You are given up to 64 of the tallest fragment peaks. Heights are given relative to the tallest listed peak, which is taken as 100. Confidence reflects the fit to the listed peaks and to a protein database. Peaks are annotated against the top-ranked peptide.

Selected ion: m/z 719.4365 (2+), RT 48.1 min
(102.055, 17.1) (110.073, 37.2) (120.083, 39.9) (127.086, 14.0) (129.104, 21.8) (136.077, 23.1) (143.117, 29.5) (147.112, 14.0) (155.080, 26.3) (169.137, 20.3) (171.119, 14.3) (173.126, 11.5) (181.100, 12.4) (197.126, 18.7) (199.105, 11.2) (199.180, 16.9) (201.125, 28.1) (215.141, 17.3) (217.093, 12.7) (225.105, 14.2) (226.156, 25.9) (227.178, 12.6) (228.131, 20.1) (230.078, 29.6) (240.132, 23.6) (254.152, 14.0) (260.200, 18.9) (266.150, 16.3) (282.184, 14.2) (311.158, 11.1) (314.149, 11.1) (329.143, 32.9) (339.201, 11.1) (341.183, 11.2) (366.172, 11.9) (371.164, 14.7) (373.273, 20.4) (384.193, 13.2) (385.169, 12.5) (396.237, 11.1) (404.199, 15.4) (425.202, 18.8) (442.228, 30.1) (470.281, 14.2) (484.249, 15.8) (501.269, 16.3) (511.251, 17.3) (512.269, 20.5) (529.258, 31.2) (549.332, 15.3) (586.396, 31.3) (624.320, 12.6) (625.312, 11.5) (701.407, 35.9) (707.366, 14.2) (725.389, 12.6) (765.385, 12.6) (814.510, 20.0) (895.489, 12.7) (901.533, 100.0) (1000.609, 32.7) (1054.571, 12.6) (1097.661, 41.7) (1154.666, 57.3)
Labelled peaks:
147.112,y1+ +K
260.200,y2+ +L
373.273,y3+ +L
586.396,y5+ +NV
701.407,y6+ +D
814.510,y7+ +I
901.533,y8+ +S
1000.609,y9+ +V
1097.661,y10+ +P
549.332,y10++
1154.666,y11+ +G
143.117,a2+
254.152,int(GPV)
329.143,int(DNV)
341.183,int(GPVS)
442.228,int(IDNV)
512.269,int(PVSID)
Proposed sequence: GLIGPVSIDNVLLK (confidence 99%)
Theoretical neutral mass: 1436.8603 Da | Mass error: -1.3 ppm | Bonds covered: 10 of 13 | Protein match: Beta-galactosidase (LOC100345977, G1T115) | Residues: 528-541 | Taxon: Oryctolagus cuniculus | Precursor neutral mass: 1436.858 Da | Residues the ladder does not order: G1-I3, N10-V11

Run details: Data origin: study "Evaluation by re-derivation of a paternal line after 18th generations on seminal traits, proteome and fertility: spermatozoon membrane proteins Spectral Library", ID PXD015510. The biological source of the sample is Oryctolagus cuniculus cuniculus. Conditions of this sample: strain: paternal line R; material: spermatozoa. Digestion enzyme: trypsin. Mass spectrometer: TripleTOF 5600.